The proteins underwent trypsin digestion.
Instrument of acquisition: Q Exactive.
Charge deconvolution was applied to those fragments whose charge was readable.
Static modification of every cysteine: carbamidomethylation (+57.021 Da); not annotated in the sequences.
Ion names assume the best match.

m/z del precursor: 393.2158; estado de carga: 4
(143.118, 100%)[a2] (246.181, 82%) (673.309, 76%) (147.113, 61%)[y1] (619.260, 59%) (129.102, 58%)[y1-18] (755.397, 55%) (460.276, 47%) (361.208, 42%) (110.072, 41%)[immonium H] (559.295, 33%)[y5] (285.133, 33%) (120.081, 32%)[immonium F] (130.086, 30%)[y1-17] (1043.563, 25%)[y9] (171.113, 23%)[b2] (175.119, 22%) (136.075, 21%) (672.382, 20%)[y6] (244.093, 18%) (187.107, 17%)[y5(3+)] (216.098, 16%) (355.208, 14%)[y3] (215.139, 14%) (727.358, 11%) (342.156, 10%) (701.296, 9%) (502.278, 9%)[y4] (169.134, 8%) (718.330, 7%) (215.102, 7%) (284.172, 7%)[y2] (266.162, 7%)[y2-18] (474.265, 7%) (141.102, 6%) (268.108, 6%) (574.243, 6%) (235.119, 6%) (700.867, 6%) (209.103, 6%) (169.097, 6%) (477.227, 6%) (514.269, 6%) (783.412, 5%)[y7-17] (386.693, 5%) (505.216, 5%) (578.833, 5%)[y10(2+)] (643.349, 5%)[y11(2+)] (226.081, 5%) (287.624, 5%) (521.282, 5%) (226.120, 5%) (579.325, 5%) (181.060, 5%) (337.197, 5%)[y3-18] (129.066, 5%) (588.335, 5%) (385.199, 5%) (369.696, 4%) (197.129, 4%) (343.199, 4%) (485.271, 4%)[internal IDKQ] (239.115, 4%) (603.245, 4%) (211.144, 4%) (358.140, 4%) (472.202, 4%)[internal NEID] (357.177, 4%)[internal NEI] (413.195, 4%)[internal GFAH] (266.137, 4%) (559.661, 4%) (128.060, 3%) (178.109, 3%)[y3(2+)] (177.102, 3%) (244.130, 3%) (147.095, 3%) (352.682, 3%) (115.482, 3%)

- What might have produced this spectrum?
  AVNEIDKQLGFAHK [secure]

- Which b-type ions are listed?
  b2.